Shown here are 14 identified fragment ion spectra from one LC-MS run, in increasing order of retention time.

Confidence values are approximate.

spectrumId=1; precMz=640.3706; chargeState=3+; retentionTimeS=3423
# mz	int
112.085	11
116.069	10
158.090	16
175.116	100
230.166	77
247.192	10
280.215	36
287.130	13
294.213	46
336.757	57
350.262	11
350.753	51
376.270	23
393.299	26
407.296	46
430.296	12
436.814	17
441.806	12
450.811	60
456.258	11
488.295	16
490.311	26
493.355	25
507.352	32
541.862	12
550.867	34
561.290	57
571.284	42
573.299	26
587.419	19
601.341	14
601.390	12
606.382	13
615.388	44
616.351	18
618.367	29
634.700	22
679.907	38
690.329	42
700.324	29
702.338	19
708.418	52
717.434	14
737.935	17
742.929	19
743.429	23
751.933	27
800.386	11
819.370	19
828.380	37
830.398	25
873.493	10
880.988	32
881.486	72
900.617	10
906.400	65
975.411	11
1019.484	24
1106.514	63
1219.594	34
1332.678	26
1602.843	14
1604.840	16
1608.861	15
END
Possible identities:
  [+229.1629]-K[+229.1629]ILSLSEEGSLER - 99%
Precursor mass error: -12.6 ppm
Explained intensity: 59%
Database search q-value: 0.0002
Fragment matches:
y1	175.12
cleaved tag	230.17
y8	906.40
y10	1106.51
b4 2+	450.81
y5	561.29
b9 2+	708.42
b2 2+	350.75
b3 2+	407.30
b1 2+	294.21
b7 2+	615.39
y6	690.33
b8 2+	679.91
y11	1219.59
b6 2+	550.87
b5 2+	507.35
b10 2+	751.93
y12	1332.68
y9	1019.48
b10-H2O 2+ M+1	743.43
y7	819.37
b10-H2O 2+	742.93
b1	587.42
y1-NH3	158.09
b7-H2O 2+	606.38
y2-NH3	287.13
b4-H2O 2+	441.81
b6-H2O 2+	541.86
imm. R-NH3	112.09
b4	900.62

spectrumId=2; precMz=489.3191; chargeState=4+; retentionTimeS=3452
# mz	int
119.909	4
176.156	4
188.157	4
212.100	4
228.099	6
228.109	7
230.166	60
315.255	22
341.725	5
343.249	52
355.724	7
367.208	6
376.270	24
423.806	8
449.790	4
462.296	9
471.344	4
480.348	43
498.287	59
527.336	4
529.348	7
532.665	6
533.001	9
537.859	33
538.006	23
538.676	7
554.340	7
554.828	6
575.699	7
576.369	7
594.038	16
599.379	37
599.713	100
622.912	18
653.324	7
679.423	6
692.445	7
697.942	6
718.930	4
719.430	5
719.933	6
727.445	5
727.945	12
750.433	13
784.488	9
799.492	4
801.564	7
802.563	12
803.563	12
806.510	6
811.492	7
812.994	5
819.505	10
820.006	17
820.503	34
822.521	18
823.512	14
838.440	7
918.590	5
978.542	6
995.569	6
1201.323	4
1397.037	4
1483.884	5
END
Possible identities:
  [+229.1629]-IPNRGIDLLK[+229.1629]K[+229.1629] - 99%
Precursor mass error: -12.0 ppm
Explained intensity: 47%
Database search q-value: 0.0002
Fragment matches:
cleaved tag	230.17
b7 2+	498.29
b1	343.25
y4 2+	480.35
y5 2+	537.86
y1	376.27
y10 3+	538.01
a1	315.26
y7 2+	622.91
b5-NH3	750.43
y3 2+	423.81
b4 2+	355.72
b3	554.34
y8-NH3 2+	692.45
y5-NH3 2+	529.35
internal PNRGID	653.32
b8 2+	554.83
y10 2+	806.51
b7	995.57
b7-NH3	978.54

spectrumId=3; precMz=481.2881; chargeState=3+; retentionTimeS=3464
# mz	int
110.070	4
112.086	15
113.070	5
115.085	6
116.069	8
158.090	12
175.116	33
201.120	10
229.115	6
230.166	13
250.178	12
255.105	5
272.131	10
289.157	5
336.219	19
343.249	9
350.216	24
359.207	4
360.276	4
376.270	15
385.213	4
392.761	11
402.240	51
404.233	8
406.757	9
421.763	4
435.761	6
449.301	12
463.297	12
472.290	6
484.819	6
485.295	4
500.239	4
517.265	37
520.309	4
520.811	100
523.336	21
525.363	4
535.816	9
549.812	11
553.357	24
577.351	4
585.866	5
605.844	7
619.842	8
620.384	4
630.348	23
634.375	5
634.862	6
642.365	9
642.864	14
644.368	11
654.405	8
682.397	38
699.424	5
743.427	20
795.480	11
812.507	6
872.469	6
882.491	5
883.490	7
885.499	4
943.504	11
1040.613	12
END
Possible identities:
  [+229.1629]-LRAELLDLNR - 99%
Precursor mass error: -13.2 ppm
Explained intensity: 67%
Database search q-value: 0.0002
Fragment matches:
b7 2+	520.81
y3	402.24
b4-NH3	682.40
y4	517.27
y1	175.12
b3-NH3	553.36
b4 2+	350.22
y5	630.35
y6	743.43
imm. R-NH3	112.09
cleaved tag	230.17
b7	1040.61
b2 2+	250.18
b6 2+	463.30
y1-NH3	158.09
y8	943.50
b5-NH3	795.48
internal LD-CO	201.12
y2-NH3	272.13
b5 2+	406.76
b1	343.25
internal LD	229.12
y7	872.47
b5	812.51
b9 2+	634.38
y2	289.16
b4	699.42
y3-NH3	385.21
y4-NH3	500.24
b8 2+	577.35

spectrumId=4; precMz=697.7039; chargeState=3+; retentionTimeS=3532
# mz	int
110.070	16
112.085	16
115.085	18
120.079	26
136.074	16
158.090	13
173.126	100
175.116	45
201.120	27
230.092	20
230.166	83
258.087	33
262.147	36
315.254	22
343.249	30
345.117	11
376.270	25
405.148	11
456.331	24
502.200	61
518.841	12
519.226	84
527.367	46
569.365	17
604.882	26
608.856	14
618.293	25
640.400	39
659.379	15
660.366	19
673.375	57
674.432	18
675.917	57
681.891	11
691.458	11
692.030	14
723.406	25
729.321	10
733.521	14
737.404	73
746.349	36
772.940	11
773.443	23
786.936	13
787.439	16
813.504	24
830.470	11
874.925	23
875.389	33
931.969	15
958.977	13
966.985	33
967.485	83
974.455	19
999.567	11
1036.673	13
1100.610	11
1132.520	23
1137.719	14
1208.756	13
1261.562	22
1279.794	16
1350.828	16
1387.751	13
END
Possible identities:
  [+229.1629]-ILAFREGTVEQVPC[+57.0215]SR - 99%
Precursor mass error: -11.8 ppm
Explained intensity: 65%
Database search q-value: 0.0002
Fragment matches:
internal TV-CO	173.13
y4	519.23
cleaved tag	230.17
b11 2+	737.40
y4-NH3	502.20
b10 2+	673.38
b3	527.37
y1	175.12
y6	746.35
y2	262.15
internal PC[+57.0215]	258.09
y7	875.39
b1	343.25
internal TV	201.12
imm. F	120.08
y5	618.29
b5-NH3	813.50
b2	456.33
y15 2+	874.93
y10	1132.52
y11	1261.56
a1	315.25
internal PC[+57.0215]-CO	230.09
y8	974.46
b4	674.43
imm. R-NH3	112.09
b12 2+ M+1	787.44
parent-NH3 3+	692.03
b9 2+	608.86
y1-NH3	158.09
b12 2+	786.94
y3-NH3	405.15
internal PC[+57.0215]S	345.12
b8-NH3	1100.61
b7-NH3	999.57
y6-NH3	729.32

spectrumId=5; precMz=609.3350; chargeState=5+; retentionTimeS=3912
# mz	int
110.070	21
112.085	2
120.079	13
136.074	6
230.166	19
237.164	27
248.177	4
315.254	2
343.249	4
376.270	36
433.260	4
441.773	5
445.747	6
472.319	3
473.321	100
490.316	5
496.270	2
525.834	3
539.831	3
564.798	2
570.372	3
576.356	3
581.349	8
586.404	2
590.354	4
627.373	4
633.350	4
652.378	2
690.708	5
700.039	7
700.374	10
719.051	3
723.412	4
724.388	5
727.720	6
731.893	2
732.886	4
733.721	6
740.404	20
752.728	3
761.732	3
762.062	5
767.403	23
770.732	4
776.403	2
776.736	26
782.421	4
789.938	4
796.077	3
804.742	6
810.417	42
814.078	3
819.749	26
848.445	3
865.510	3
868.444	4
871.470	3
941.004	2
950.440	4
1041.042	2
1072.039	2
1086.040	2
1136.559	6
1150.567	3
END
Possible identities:
  [+229.1629]-LFHVRPVTQGDVYRAETEEIPK[+229.1629] - 99%
Precursor mass error: -10.4 ppm
Explained intensity: 71%
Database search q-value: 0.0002
Fragment matches:
y2	473.32
y1	376.27
y2 2+	237.16
b18 3+	776.74
b19 3+	819.75
imm. H	110.07
b11 2+	740.40
cleaved tag	230.17
imm. F	120.08
b16 3+ M+1	700.37
b8-H2O 2+	581.35
b16 3+	700.04
imm. Y	136.07
b17 3+	733.72
b2	490.32
b5 2+	441.77
b12 2+	789.94
y13 2+	868.44
b1	343.25
b8 2+	590.35
y10 2+	732.89
b3	627.37
b14 3+	633.35
y11 2+	782.42
b5-NH3 2+	433.26
b5-NH3	865.51
b7 2+	539.83
b13 2+	871.47
y17-H2O 2+	1072.04
b16-NH3 2+	1041.04
a1	315.25
y8-NH3 2+	564.80
imm. R-NH3	112.09
b14-NH3 2+	941.00
y3	586.40
b11-NH3 2+	731.89

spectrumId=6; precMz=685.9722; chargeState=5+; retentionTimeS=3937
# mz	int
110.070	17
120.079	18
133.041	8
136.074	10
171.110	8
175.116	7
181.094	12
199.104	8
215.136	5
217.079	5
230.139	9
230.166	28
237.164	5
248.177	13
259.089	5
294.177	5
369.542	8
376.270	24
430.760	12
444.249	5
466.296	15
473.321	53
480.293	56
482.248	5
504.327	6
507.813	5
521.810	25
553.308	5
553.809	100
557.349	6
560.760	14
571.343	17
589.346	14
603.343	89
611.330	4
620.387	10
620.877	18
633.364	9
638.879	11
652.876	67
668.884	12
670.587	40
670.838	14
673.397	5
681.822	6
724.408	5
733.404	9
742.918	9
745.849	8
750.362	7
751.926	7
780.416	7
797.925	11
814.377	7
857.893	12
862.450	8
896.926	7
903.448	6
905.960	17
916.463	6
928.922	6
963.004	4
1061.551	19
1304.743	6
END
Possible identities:
  [+229.1629]-K[+229.1629]GESVM[+15.9949]VVPTLSEEEAK[+229.1629]QC[+57.0215]FPK[+229.1629] - 99%
Precursor mass error: -14.9 ppm
Explained intensity: 65%
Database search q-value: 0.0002
Fragment matches:
b6 2+	553.81
b7 2+	603.34
b8 2+	652.88
b5 2+	480.29
y2	473.32
cleaved tag	230.17
y1	376.27
y14 2+	1061.55
imm. F	120.08
y11 2+	905.96
b4 2+	430.76
y7 2+	668.88
internal PT-H2O	181.09
y9 2+	797.93
y3	620.39
y6 2+	633.36
y8 2+	733.40
b10-H2O 2+	742.92
y10 2+	862.45
imm. C(cam)	133.04
internal PT	199.10
internal PT-CO	171.11
y4	780.42
b10 2+	751.93
internal AK[+229.1629]Q	557.35
b8	1304.74
internal ES	217.08
y2 2+	237.16
internal TL	215.14
internal EE	259.09

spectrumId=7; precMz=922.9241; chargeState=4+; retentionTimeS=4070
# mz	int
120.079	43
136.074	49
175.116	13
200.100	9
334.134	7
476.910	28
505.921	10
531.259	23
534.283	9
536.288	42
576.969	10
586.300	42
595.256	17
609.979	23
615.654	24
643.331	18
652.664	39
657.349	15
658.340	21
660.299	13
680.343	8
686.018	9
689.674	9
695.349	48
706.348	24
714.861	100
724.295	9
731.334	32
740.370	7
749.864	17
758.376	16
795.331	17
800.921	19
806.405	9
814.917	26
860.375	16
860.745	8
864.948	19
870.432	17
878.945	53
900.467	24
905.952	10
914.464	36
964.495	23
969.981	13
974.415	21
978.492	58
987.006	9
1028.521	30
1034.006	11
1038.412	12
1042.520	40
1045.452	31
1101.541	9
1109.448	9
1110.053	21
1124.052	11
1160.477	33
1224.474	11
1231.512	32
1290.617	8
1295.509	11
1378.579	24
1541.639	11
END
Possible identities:
  [+229.1629]-ASQRRQDLEDSLQAQQYFADANEAESWM[+15.9949]R - 99%
Precursor mass error: -13.6 ppm
Explained intensity: 81%
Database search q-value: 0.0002
Fragment matches:
b10 2+	714.86
b15 2+	978.49
b13 2+	878.95
imm. Y	136.07
b16 3+	695.35
imm. F	120.08
b13 3+	586.30
b7 2+	536.29
b16 2+	1042.52
b15 3+	652.66
b14 2+	914.46
y10-CH4SO	1160.48
y11-CH4SO	1231.51
y6-CH4SO	731.33
y9-CH4SO	1045.45
b10 3+	476.91
b12 2+	814.92
y12-CH4SO	1378.58
b10-NH3 2+	706.35
y4-CH4SO	531.26
b14 3+	609.98
y8-CH4SO	974.42
b11-NH3 2+	749.86
y4	595.26
b13-NH3 2+	870.43
y6	795.33
b11 2+	758.38
y7-CH4SO	860.38
b9 2+	657.35
y5-CH4SO	660.30
y1	175.12
b15-NH3 2+	969.98
y8	1038.41
y11	1295.51
b16-NH3 2+	1034.01
y10	1224.47
b17 2+	1124.05
y13-CH4SO	1541.64
b14-NH3 2+	905.95
b11 3+	505.92
internal QA	200.10
y5	724.30
b12-NH3 2+	806.41
y9	1109.45
b20 3+	860.75
b20 2+	1290.62
internal FAD	334.13

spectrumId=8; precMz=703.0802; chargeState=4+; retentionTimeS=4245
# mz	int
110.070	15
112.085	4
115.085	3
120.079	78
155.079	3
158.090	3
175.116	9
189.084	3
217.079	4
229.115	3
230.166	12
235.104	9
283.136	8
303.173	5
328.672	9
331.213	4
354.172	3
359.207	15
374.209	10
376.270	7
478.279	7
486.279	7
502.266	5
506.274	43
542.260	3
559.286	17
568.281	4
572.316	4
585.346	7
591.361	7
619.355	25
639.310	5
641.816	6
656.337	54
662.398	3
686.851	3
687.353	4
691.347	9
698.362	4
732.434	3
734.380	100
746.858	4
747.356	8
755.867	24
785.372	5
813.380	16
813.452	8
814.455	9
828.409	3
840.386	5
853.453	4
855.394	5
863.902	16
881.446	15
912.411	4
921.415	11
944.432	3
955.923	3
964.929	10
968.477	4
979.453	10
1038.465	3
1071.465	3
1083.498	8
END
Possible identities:
  [+229.1629]-EFIDFSDTDEVFRGHEPGQAAGR - 99%
Precursor mass error: -13.8 ppm
Explained intensity: 90%
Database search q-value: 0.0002
Fragment matches:
b4	734.38
imm. F	120.08
y7	656.34
b2	506.27
b3	619.36
y14 2+	755.87
y6	559.29
y16 2+	863.90
y15 2+	813.38
b1	359.21
b5	881.45
imm. H	110.07
cleaved tag	230.17
y17 2+	921.42
y10	979.45
y18 2+	964.93
y4	374.21
y1	175.12
y13 2+	691.35
y7 2+	328.67
internal FS	235.10
internal PGQ	283.14
b7	1083.50
y14-NH3 2+	747.36
a3	591.36
a2	478.28
y12 2+	641.82
y7-NH3	639.31
y5	502.27
y16-NH3 2+	855.39
y3	303.17
y8	785.37
a5	853.45
b6	968.48
y11 2+	568.28
imm. R-NH3	112.09
y14-H2O 2+	746.86
internal DT	217.08
a1	331.21
y17-H2O 2+	912.41
internal ID	229.12
internal DT-CO	189.08
y19 2+	1038.47
internal PGQA	354.17
b14 2+	944.43
internal PG	155.08
y18-H2O 2+	955.92
y6-NH3	542.26
y1-NH3	158.09

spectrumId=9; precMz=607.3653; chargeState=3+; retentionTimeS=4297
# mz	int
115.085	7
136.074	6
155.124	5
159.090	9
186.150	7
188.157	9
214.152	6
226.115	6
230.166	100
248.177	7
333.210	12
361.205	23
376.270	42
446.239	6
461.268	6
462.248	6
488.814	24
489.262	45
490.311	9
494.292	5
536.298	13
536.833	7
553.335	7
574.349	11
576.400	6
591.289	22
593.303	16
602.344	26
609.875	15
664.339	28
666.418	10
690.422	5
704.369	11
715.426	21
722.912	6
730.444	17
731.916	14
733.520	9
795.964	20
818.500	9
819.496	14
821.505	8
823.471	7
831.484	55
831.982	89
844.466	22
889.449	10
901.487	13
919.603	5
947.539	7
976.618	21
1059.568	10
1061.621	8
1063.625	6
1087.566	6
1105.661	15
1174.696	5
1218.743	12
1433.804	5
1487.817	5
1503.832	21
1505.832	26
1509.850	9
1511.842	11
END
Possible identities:
  [+229.1629]-MQILEGWK[+229.1629]K[+229.1629] - 99%
Precursor mass error: -14.1 ppm
Explained intensity: 49%
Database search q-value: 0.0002
Fragment matches:
cleaved tag	230.17
b2	489.26
y1	376.27
b3	602.34
y4 2+	488.81
b1	361.21
b5	844.47
b4	715.43
y4	976.62
y8 2+	730.44
y6 2+	609.88
y5	1105.66
b6	901.49
a1	333.21
y6	1218.74
a3	574.35
y7 2+	666.42
a7	1059.57
y2	733.52
imm. W	159.09
y5 2+	553.34
b7	1087.57
a2	461.27
b8 2+	722.91
y3	919.60

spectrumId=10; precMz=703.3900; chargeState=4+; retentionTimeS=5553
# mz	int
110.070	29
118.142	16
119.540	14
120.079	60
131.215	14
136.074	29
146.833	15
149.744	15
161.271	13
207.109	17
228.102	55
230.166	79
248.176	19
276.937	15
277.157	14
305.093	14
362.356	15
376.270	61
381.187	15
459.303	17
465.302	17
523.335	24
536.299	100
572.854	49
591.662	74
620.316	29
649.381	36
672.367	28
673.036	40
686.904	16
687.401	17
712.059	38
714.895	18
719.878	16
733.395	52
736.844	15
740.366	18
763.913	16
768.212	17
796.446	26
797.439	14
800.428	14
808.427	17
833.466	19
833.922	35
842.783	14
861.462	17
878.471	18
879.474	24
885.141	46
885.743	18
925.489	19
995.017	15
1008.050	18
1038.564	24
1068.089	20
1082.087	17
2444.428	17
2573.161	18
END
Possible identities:
  [+229.1629]-IMVVK[+229.1629]DVEREDIEFIC[+57.0215]K[+229.1629] - 99%
Precursor mass error: -13.6 ppm
Explained intensity: 43%
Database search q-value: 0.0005
Fragment matches:
y2	536.30
cleaved tag	230.17
b11 3+	591.66
y1	376.27
imm. F	120.08
b6 2+	572.85
y3	649.38
y11 2+	833.92
b13 3+	672.37
y4	796.45
y6	1038.56
y5	925.49
b11-NH3 2+	878.47
b13 2+	1008.05
b8 2+ M+1	687.40
b8 2+	686.90
y9 2+	719.88

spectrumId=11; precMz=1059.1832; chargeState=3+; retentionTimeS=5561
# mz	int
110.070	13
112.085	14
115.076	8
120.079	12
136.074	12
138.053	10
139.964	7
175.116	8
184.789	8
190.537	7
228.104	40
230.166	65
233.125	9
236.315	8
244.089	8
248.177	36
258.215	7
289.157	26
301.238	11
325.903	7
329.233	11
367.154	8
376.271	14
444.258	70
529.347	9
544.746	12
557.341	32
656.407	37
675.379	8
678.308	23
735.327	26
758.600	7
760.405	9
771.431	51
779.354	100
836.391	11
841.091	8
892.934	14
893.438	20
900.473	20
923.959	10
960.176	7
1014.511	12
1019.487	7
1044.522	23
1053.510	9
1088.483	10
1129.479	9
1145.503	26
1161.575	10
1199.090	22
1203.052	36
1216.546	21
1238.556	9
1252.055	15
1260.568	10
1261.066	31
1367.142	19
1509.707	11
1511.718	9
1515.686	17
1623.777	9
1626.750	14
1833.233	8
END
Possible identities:
  [+229.1629]-VDLVDENFTELRGEIAGPPDTPYEGGR - 99%
Precursor mass error: -12.4 ppm
Explained intensity: 68%
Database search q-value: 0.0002
Fragment matches:
y7	779.35
b2	444.26
cleaved tag	230.17
b5	771.43
b4	656.41
y22 2+	1203.05
b3	557.34
y3	289.16
y11	1145.50
y6	678.31
b17 2+	1044.52
b20 2+	1199.09
y12	1216.55
y17 2+ M+1	893.44
b6	900.47
y15	1515.69
y23-NH3 2+	1252.06
imm. R-NH3	112.09
y17 2+	892.93
b7	1014.51
y10 2+	544.75
imm. Y	136.07
imm. F	120.08
a1	301.24
y16 2+	836.39
b1	329.23
b14 2+	923.96
y10	1088.48
y23 2+	1260.57
b8	1161.58
parent-NH3 3+	1053.51
a3	529.35
internal GPPD	367.15
y1	175.12
internal EN	244.09

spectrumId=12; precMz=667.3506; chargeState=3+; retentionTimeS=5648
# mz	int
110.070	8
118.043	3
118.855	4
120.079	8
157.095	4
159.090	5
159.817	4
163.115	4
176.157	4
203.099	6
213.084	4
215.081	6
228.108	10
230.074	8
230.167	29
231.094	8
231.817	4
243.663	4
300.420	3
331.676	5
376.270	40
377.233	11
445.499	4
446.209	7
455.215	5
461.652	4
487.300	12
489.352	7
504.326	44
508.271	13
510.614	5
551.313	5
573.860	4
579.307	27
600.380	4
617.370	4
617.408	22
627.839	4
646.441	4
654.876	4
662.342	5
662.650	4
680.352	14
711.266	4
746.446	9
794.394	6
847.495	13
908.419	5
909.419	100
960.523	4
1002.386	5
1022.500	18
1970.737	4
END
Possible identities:
  [+229.1629]-FMATNDLMTELQK[+229.1629] - 99%
Precursor mass error: -11.2 ppm
Explained intensity: 75%
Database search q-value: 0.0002
Fragment matches:
b6	909.42
y2	504.33
y1	376.27
cleaved tag	230.17
b3	579.31
y3	617.41
b7	1022.50
b4	680.35
b2	508.27
y5	847.50
y2-NH3	487.30
b1	377.23
y4	746.45
internal TE	231.09
imm. F	120.08
internal ND	230.07
b5	794.39
internal TE-CO	203.10
b4-H2O	662.34
a3	551.31
y3-NH3	600.38
y6-H2O	960.52
internal TE-H2O	213.08

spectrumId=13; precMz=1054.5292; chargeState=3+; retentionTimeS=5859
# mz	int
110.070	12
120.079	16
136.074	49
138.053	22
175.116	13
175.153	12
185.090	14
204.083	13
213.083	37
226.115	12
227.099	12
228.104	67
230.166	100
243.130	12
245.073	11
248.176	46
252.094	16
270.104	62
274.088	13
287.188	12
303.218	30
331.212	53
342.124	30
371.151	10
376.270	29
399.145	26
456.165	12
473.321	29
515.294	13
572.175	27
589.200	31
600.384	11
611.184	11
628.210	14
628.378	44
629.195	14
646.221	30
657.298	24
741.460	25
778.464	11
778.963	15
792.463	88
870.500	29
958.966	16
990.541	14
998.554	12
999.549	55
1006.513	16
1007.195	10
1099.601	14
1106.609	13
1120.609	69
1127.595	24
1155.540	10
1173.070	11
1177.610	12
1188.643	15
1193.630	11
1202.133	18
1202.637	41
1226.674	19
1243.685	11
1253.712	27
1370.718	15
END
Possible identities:
  [+229.1629]-TPSLLEQEVK[+229.1629]PSTELEYLGPDEND - 98%
Precursor mass error: -13.0 ppm
Explained intensity: 67%
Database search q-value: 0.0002
Fragment matches:
cleaved tag	230.17
b10 2+	792.46
b16 2+	1120.61
internal GPD	270.10
b14 2+	999.55
b1	331.21
imm. Y	136.07
b4	628.38
b17 2+ M+1	1202.64
internal PD	213.08
y5	589.20
y6	646.22
a1	303.22
internal PDE	342.12
b6	870.50
y5-NH3	572.18
internal GPDE	399.15
b5	741.46
internal PSTELE	657.30
b8	1127.60
b9	1226.67
b17 2+	1202.13
y6-NH3	629.20
internal PS	185.09
y6-H2O	628.21
a8	1099.60
b14-H2O 2+	990.54
b3	515.29
internal LE	243.13
internal PDEN	456.17
b7	998.55
a4	600.38
internal DE	245.07
b17-NH3 2+	1193.63

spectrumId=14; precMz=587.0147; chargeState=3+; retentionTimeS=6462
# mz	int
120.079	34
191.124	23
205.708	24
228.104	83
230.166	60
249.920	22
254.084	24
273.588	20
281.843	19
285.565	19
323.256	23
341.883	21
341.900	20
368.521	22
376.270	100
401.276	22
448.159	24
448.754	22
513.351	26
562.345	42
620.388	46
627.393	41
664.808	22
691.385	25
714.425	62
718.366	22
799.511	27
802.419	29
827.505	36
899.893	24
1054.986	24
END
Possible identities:
  [+229.1629]-GIINSLLQEWK[+229.1629] - 99%
Precursor mass error: -12.7 ppm
Explained intensity: 44%
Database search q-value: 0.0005
Fragment matches:
y1	376.27
b5	714.43
cleaved tag	230.17
y2	562.35
b4	627.39
b6	827.51
y4-NH3	802.42
a6	799.51
b3	513.35
y3	691.39

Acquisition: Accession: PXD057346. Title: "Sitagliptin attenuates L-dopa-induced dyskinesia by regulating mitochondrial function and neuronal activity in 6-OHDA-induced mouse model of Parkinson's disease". This sample is of Mus musculus origin. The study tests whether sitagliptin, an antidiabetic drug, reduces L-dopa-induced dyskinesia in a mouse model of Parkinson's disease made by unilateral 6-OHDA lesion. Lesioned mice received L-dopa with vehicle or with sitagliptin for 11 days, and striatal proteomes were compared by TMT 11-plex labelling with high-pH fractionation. Proteins were cut into peptides with trypsin. Setup: Orbitrap Exploris 240, HCD.